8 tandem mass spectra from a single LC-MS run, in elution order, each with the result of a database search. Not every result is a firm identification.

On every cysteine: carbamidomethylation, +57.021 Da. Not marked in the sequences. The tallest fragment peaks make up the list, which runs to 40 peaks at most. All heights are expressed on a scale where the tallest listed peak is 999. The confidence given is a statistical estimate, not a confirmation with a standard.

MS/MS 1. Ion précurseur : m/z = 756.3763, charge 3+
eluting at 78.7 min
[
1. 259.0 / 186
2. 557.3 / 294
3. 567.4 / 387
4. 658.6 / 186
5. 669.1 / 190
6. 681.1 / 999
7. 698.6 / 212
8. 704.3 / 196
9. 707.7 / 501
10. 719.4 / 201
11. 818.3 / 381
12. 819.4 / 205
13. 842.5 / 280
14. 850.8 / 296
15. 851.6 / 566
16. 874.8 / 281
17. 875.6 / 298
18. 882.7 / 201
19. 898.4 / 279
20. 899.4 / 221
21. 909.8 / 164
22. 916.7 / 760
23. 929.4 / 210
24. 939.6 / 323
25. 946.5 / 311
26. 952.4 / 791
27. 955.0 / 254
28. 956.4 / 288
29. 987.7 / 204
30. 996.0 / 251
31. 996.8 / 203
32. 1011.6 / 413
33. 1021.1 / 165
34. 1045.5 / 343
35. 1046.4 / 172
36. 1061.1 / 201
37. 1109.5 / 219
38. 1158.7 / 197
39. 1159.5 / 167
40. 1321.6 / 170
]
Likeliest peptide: AGVHAMPSFFLYKNGEKIEE (secure, 99%)
Explained intensity: 63%; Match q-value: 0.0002; From protein: Thioredoxin-1 (trx1, O14463); Taxon: Schizosaccharomyces pombe
Fragment annotation:
[
1. 259.0 / 186 y2-H2O
2. 557.3 / 294 n/a
3. 567.4 / 387 b6 or y14³⁺
4. 658.6 / 186 n/a
5. 669.1 / 190 n/a
6. 681.1 / 999 y17³⁺
7. 698.6 / 212 n/a
8. 704.3 / 196 y6
9. 707.7 / 501 b19³⁺ or y18-H2O³⁺
10. 719.4 / 201 n/a
11. 818.3 / 381 y7
12. 819.4 / 205 y7 isotope
13. 842.5 / 280 n/a
14. 850.8 / 296 y14²⁺
15. 851.6 / 566 n/a
16. 874.8 / 281 n/a
17. 875.6 / 298 b16²⁺
18. 882.7 / 201 n/a
19. 898.4 / 279 b9
20. 899.4 / 221 n/a
21. 909.8 / 164 n/a
22. 916.7 / 760 y15²⁺
23. 929.4 / 210 y8-NH3
24. 939.6 / 323 b17²⁺
25. 946.5 / 311 y8
26. 952.4 / 791 y16²⁺
27. 955.0 / 254 n/a
28. 956.4 / 288 n/a
29. 987.7 / 204 n/a
30. 996.0 / 251 b18²⁺
31. 996.8 / 203 n/a
32. 1011.6 / 413 y17-H2O²⁺
33. 1021.1 / 165 n/a
34. 1045.5 / 343 b10
35. 1046.4 / 172 b10 isotope
36. 1061.1 / 201 n/a
37. 1109.5 / 219 y9
38. 1158.7 / 197 n/a
39. 1159.5 / 167 n/a
40. 1321.6 / 170 b12
]

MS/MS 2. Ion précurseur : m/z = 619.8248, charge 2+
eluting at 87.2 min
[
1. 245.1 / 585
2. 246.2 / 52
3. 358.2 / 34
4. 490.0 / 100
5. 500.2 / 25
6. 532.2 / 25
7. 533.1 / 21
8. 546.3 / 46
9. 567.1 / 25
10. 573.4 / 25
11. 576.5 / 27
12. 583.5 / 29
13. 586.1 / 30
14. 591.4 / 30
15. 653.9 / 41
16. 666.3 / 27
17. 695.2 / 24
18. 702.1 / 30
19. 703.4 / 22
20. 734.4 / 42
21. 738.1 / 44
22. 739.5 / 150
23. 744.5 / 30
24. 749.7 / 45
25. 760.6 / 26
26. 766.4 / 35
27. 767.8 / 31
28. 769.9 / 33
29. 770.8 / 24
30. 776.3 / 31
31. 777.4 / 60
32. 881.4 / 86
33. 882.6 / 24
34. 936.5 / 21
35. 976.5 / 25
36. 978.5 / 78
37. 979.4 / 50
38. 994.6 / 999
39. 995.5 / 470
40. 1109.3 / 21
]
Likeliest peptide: IFPHGTIDIPE (secure, 99%)
Explained intensity: 69%; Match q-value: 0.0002; From protein: Uncharacterized protein C19D5.02c (SPAC19D5.02c, Q1K9B6); Taxon: Schizosaccharomyces pombe
Fragment annotation:
[
1. 245.1 / 585 y2
2. 246.2 / 52 n/a
3. 358.2 / 34 n/a
4. 490.0 / 100 y9²⁺
5. 500.2 / 25 n/a
6. 532.2 / 25 n/a
7. 533.1 / 21 n/a
8. 546.3 / 46 n/a
9. 567.1 / 25 n/a
10. 573.4 / 25 n/a
11. 576.5 / 27 n/a
12. 583.5 / 29 n/a
13. 586.1 / 30 n/a
14. 591.4 / 30 n/a
15. 653.9 / 41 n/a
16. 666.3 / 27 n/a
17. 695.2 / 24 n/a
18. 702.1 / 30 n/a
19. 703.4 / 22 n/a
20. 734.4 / 42 n/a
21. 738.1 / 44 n/a
22. 739.5 / 150 n/a
23. 744.5 / 30 n/a
24. 749.7 / 45 n/a
25. 760.6 / 26 n/a
26. 766.4 / 35 b7
27. 767.8 / 31 n/a
28. 769.9 / 33 n/a
29. 770.8 / 24 n/a
30. 776.3 / 31 n/a
31. 777.4 / 60 n/a
32. 881.4 / 86 y8 or b8
33. 882.6 / 24 n/a
34. 936.5 / 21 n/a
35. 976.5 / 25 b9-H2O
36. 978.5 / 78 y9
37. 979.4 / 50 y9 isotope
38. 994.6 / 999 b9
39. 995.5 / 470 b9 isotope
40. 1109.3 / 21 n/a
]

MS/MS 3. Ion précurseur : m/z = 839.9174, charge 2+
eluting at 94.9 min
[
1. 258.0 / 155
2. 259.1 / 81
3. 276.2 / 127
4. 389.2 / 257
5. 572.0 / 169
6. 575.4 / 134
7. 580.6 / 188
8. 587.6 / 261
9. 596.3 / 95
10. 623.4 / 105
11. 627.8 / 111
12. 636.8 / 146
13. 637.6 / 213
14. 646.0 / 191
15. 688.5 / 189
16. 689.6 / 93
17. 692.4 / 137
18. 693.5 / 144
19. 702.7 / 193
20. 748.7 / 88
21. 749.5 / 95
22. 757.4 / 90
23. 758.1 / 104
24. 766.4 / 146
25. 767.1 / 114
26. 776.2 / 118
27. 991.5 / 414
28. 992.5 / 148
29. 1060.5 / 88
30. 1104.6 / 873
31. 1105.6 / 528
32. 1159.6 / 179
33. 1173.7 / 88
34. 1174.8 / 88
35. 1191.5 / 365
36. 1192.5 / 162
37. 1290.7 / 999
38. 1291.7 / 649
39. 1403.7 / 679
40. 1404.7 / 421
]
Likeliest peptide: LEFDRDSQLSVLQE (secure, 99%)
Explained intensity: 68%; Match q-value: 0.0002; From protein: RNA polymerase II degradation factor 1 (def1, O43024); Taxon: Schizosaccharomyces pombe
Fragment annotation:
[
1. 258.0 / 155 n/a
2. 259.1 / 81 n/a
3. 276.2 / 127 y2
4. 389.2 / 257 y3
5. 572.0 / 169 n/a
6. 575.4 / 134 y5
7. 580.6 / 188 n/a
8. 587.6 / 261 n/a
9. 596.3 / 95 b10²⁺
10. 623.4 / 105 n/a
11. 627.8 / 111 n/a
12. 636.8 / 146 n/a
13. 637.6 / 213 n/a
14. 646.0 / 191 n/a
15. 688.5 / 189 y6
16. 689.6 / 93 y6 isotope
17. 692.4 / 137 n/a
18. 693.5 / 144 n/a
19. 702.7 / 193 n/a
20. 748.7 / 88 n/a
21. 749.5 / 95 n/a
22. 757.4 / 90 n/a
23. 758.1 / 104 n/a
24. 766.4 / 146 b13²⁺
25. 767.1 / 114 n/a
26. 776.2 / 118 b6
27. 991.5 / 414 b8
28. 992.5 / 148 b8 isotope
29. 1060.5 / 88 n/a
30. 1104.6 / 873 b9
31. 1105.6 / 528 b9 isotope
32. 1159.6 / 179 n/a
33. 1173.7 / 88 n/a
34. 1174.8 / 88 n/a
35. 1191.5 / 365 b10
36. 1192.5 / 162 b10 isotope
37. 1290.7 / 999 b11
38. 1291.7 / 649 b11 isotope
39. 1403.7 / 679 b12
40. 1404.7 / 421 b12 isotope
]

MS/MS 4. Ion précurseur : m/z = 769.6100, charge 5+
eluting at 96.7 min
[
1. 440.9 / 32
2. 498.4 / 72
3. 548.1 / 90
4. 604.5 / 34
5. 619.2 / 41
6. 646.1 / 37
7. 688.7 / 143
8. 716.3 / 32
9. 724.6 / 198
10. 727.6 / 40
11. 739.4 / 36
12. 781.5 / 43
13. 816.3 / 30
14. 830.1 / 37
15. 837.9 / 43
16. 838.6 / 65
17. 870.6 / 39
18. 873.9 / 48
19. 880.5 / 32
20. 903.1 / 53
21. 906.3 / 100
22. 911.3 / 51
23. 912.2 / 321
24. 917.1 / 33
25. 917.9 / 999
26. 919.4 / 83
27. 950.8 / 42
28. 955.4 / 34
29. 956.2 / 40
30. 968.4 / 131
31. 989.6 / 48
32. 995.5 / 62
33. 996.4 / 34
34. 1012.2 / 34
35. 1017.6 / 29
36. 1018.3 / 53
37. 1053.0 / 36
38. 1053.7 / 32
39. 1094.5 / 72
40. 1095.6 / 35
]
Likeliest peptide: RKGYYIVDVPFDGTQAVLFNIPDGKTVNRYGVKN (probable, 90%)
Explained intensity: 54%; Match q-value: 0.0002; From protein: Probable glutamate--tRNA ligase, cytoplasmic (gus1, O13775); Taxon: Schizosaccharomyces pombe
Fragment annotation:
[
1. 440.9 / 32 n/a
2. 498.4 / 72 n/a
3. 548.1 / 90 b9²⁺
4. 604.5 / 34 n/a
5. 619.2 / 41 n/a
6. 646.1 / 37 n/a
7. 688.7 / 143 n/a
8. 716.3 / 32 n/a
9. 724.6 / 198 y13²⁺
10. 727.6 / 40 n/a
11. 739.4 / 36 n/a
12. 781.5 / 43 b6
13. 816.3 / 30 n/a
14. 830.1 / 37 n/a
15. 837.9 / 43 n/a
16. 838.6 / 65 n/a
17. 870.6 / 39 n/a
18. 873.9 / 48 n/a
19. 880.5 / 32 b7
20. 903.1 / 53 n/a
21. 906.3 / 100 b16²⁺
22. 911.3 / 51 n/a
23. 912.2 / 321 n/a
24. 917.1 / 33 n/a
25. 917.9 / 999 y25³⁺
26. 919.4 / 83 n/a
27. 950.8 / 42 n/a
28. 955.4 / 34 n/a
29. 956.2 / 40 n/a
30. 968.4 / 131 y17²⁺
31. 989.6 / 48 n/a
32. 995.5 / 62 b8
33. 996.4 / 34 b8 isotope
34. 1012.2 / 34 b18²⁺
35. 1017.6 / 29 y18²⁺
36. 1018.3 / 53 n/a
37. 1053.0 / 36 n/a
38. 1053.7 / 32 n/a
39. 1094.5 / 72 b9
40. 1095.6 / 35 b9 isotope
]

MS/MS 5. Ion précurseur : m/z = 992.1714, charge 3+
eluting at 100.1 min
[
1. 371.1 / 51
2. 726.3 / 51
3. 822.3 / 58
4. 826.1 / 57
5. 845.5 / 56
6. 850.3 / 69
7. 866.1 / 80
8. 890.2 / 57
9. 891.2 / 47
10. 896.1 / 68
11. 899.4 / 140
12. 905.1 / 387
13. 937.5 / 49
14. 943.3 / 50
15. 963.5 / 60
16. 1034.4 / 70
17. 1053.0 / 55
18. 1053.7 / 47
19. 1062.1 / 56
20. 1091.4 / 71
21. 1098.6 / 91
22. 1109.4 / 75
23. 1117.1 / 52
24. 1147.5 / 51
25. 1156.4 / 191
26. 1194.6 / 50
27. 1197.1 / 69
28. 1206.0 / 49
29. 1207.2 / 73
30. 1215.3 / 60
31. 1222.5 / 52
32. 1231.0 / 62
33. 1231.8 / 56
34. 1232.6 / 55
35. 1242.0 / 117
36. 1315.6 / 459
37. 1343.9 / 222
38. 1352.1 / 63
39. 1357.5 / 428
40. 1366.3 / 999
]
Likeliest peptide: (pyro)-QIECPLKGVTLLNSPRYNKDTAFTPE (probable, 90%)
Explained intensity: 17%; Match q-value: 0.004; From protein: NAD-dependent malic enzyme (mae2, P40375); Taxon: Schizosaccharomyces pombe
Fragment annotation:
[
1. 371.1 / 51 n/a
2. 726.3 / 51 n/a
3. 822.3 / 58 n/a
4. 826.1 / 57 n/a
5. 845.5 / 56 n/a
6. 850.3 / 69 n/a
7. 866.1 / 80 n/a
8. 890.2 / 57 n/a
9. 891.2 / 47 n/a
10. 896.1 / 68 n/a
11. 899.4 / 140 n/a
12. 905.1 / 387 n/a
13. 937.5 / 49 n/a
14. 943.3 / 50 n/a
15. 963.5 / 60 n/a
16. 1034.4 / 70 n/a
17. 1053.0 / 55 n/a
18. 1053.7 / 47 n/a
19. 1062.1 / 56 y19²⁺
20. 1091.4 / 71 n/a
21. 1098.6 / 91 n/a
22. 1109.4 / 75 n/a
23. 1117.1 / 52 y20-H2O²⁺
24. 1147.5 / 51 n/a
25. 1156.4 / 191 n/a
26. 1194.6 / 50 a11
27. 1197.1 / 69 b21-H2O²⁺
28. 1206.0 / 49 n/a
29. 1207.2 / 73 n/a
30. 1215.3 / 60 n/a
31. 1222.5 / 52 n/a
32. 1231.0 / 62 n/a
33. 1231.8 / 56 n/a
34. 1232.6 / 55 n/a
35. 1242.0 / 117 b22²⁺
36. 1315.6 / 459 b23²⁺
37. 1343.9 / 222 n/a
38. 1352.1 / 63 n/a
39. 1357.5 / 428 n/a
40. 1366.3 / 999 n/a
]

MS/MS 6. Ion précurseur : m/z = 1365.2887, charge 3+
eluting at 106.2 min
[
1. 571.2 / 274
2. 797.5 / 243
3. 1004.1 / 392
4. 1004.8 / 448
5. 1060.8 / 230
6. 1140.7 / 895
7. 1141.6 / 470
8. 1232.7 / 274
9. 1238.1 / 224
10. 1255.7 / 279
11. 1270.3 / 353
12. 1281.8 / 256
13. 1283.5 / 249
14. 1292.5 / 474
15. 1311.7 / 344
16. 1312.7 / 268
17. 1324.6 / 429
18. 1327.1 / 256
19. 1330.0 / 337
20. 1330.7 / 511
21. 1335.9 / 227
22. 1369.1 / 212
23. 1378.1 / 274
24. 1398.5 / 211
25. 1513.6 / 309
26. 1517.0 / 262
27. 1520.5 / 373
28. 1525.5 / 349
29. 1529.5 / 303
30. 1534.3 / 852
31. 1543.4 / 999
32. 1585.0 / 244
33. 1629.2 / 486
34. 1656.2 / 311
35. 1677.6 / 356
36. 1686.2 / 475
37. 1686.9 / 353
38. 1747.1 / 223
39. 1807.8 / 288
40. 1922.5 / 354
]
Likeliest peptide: AYAHQLLTSRGLTGFQFDSADSNTNGPSFGNDGADDLYA (uncertain, 60%)
Fragment annotation:
[
1. 571.2 / 274 b5
2. 797.5 / 243 b7
3. 1004.1 / 392 b18²⁺
4. 1004.8 / 448 n/a
5. 1060.8 / 230 n/a
6. 1140.7 / 895 b21²⁺
7. 1141.6 / 470 n/a
8. 1232.7 / 274 n/a
9. 1238.1 / 224 n/a
10. 1255.7 / 279 n/a
11. 1270.3 / 353 n/a
12. 1281.8 / 256 n/a
13. 1283.5 / 249 n/a
14. 1292.5 / 474 n/a
15. 1311.7 / 344 b12
16. 1312.7 / 268 b12 isotope
17. 1324.6 / 429 n/a
18. 1327.1 / 256 n/a
19. 1330.0 / 337 n/a
20. 1330.7 / 511 n/a
21. 1335.9 / 227 b38³⁺ or y38-H2O³⁺
22. 1369.1 / 212 n/a
23. 1378.1 / 274 n/a
24. 1398.5 / 211 y14
25. 1513.6 / 309 n/a
26. 1517.0 / 262 n/a
27. 1520.5 / 373 n/a
28. 1525.5 / 349 n/a
29. 1529.5 / 303 n/a
30. 1534.3 / 852 n/a
31. 1543.4 / 999 n/a
32. 1585.0 / 244 n/a
33. 1629.2 / 486 n/a
34. 1656.2 / 311 n/a
35. 1677.6 / 356 n/a
36. 1686.2 / 475 b32²⁺
37. 1686.9 / 353 n/a
38. 1747.1 / 223 n/a
39. 1807.8 / 288 n/a
40. 1922.5 / 354 n/a
]

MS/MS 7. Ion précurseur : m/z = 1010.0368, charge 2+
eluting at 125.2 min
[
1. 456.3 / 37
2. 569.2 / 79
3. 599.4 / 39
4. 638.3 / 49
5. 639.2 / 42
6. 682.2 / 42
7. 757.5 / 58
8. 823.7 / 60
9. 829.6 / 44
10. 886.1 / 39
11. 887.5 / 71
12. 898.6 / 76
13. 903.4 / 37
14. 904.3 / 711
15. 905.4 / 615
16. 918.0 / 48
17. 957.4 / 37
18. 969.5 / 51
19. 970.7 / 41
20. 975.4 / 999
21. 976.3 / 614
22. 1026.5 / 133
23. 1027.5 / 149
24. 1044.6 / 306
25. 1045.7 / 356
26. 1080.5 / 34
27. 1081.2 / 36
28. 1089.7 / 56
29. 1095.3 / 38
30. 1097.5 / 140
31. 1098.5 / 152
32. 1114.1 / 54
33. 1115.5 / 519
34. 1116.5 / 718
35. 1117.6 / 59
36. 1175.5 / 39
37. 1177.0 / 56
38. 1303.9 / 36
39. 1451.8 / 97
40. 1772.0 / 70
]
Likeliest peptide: LTQLLFQSIAPDTTQITE (probable, 90%)
Explained intensity: 58%; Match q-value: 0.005; From protein: Probable importin subunit beta-4 (kap123, O60100); Taxon: Schizosaccharomyces pombe
Fragment annotation:
[
1. 456.3 / 37 b4
2. 569.2 / 79 b5
3. 599.4 / 39 n/a
4. 638.3 / 49 n/a
5. 639.2 / 42 n/a
6. 682.2 / 42 n/a
7. 757.5 / 58 n/a
8. 823.7 / 60 n/a
9. 829.6 / 44 n/a
10. 886.1 / 39 n/a
11. 887.5 / 71 n/a
12. 898.6 / 76 n/a
13. 903.4 / 37 a8
14. 904.3 / 711 y8
15. 905.4 / 615 n/a
16. 918.0 / 48 n/a
17. 957.4 / 37 y9-H2O
18. 969.5 / 51 n/a
19. 970.7 / 41 n/a
20. 975.4 / 999 y9
21. 976.3 / 614 y9 isotope
22. 1026.5 / 133 b9-H2O
23. 1027.5 / 149 b9-NH3
24. 1044.6 / 306 b9
25. 1045.7 / 356 n/a
26. 1080.5 / 34 n/a
27. 1081.2 / 36 n/a
28. 1089.7 / 56 n/a
29. 1095.3 / 38 n/a
30. 1097.5 / 140 b10-H2O
31. 1098.5 / 152 b10-NH3
32. 1114.1 / 54 n/a
33. 1115.5 / 519 b10
34. 1116.5 / 718 n/a
35. 1117.6 / 59 n/a
36. 1175.5 / 39 y11
37. 1177.0 / 56 n/a
38. 1303.9 / 36 n/a
39. 1451.8 / 97 n/a
40. 1772.0 / 70 n/a
]

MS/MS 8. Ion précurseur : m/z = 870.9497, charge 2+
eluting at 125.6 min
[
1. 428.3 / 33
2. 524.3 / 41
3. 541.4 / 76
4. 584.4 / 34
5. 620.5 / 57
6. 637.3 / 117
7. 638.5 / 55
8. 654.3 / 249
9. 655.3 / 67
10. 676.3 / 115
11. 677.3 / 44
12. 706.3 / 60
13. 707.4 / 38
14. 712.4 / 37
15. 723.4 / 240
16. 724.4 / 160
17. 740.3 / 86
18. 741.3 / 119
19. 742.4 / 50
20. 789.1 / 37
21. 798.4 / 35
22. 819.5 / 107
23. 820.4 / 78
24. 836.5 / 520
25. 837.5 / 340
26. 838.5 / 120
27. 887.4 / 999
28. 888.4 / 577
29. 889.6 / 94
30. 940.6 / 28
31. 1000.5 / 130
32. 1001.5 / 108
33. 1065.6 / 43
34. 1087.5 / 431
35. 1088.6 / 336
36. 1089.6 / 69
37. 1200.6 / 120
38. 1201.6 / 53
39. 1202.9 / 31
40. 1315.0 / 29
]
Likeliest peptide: NGQQIISIPNPFQGVE (probable, 90%)
Explained intensity: 80%; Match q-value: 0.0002; From protein: Lysophospholipase 1 (plb1, P78854); Taxon: Schizosaccharomyces pombe
Fragment annotation:
[
1. 428.3 / 33 b4
2. 524.3 / 41 b5-NH3
3. 541.4 / 76 b5
4. 584.4 / 34 n/a
5. 620.5 / 57 n/a
6. 637.3 / 117 b6-NH3
7. 638.5 / 55 b6-NH3 isotope
8. 654.3 / 249 b6
9. 655.3 / 67 b6 isotope
10. 676.3 / 115 y6
11. 677.3 / 44 y6 isotope
12. 706.3 / 60 n/a
13. 707.4 / 38 n/a
14. 712.4 / 37 n/a
15. 723.4 / 240 b7-H2O
16. 724.4 / 160 n/a
17. 740.3 / 86 n/a
18. 741.3 / 119 b7
19. 742.4 / 50 b7 isotope
20. 789.1 / 37 n/a
21. 798.4 / 35 n/a
22. 819.5 / 107 n/a
23. 820.4 / 78 n/a
24. 836.5 / 520 b8-H2O
25. 837.5 / 340 b8-H2O isotope
26. 838.5 / 120 n/a
27. 887.4 / 999 y8
28. 888.4 / 577 y8 isotope
29. 889.6 / 94 n/a
30. 940.6 / 28 n/a
31. 1000.5 / 130 y9
32. 1001.5 / 108 n/a
33. 1065.6 / 43 b10
34. 1087.5 / 431 y10
35. 1088.6 / 336 y10 isotope
36. 1089.6 / 69 n/a
37. 1200.6 / 120 y11
38. 1201.6 / 53 y11 isotope
39. 1202.9 / 31 n/a
40. 1315.0 / 29 n/a
]

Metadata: Sample: Schizosaccharomyces pombe OY26. Sample details: strain: oy26; material: whole cell lysate; extract: in-gel digest with GluC. Protease: Glu-C. How were the spectra acquired? On LTQ Orbitrap Elite, using CID. Low-resolution MS/MS; allow 0.5 m/z on fragment masses.